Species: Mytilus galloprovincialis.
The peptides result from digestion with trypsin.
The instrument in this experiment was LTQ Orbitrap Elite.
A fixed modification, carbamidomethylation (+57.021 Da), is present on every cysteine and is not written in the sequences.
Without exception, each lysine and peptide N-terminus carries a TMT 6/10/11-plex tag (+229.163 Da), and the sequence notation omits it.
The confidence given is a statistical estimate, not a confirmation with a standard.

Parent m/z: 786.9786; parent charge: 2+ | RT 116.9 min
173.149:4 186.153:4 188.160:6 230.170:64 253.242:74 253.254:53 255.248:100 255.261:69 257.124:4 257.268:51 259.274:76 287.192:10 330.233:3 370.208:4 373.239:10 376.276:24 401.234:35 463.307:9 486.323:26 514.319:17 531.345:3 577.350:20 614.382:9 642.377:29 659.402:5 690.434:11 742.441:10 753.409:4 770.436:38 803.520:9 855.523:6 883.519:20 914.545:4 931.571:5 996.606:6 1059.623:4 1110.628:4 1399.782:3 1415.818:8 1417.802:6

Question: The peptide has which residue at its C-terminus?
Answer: Lysine, written K.

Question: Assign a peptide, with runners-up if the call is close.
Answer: GNIQQLINSK
Reliability: 99%
Alternative assignments: none

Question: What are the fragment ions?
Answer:
ion	m/z
cleaved tag	230.170
b1	287.192
internal-IQQ	370.208
a2	373.239
y1	376.276
b2	401.234
y2	463.307
a3	486.323
b3	514.319
y3	577.350
a4	614.382
b4	642.377
y4	690.434
a5	742.441
b5-NH3	753.409
b5	770.436
y5	803.520
a6	855.523
b6	883.519
y6-NH3	914.545
y6	931.571
b7	996.606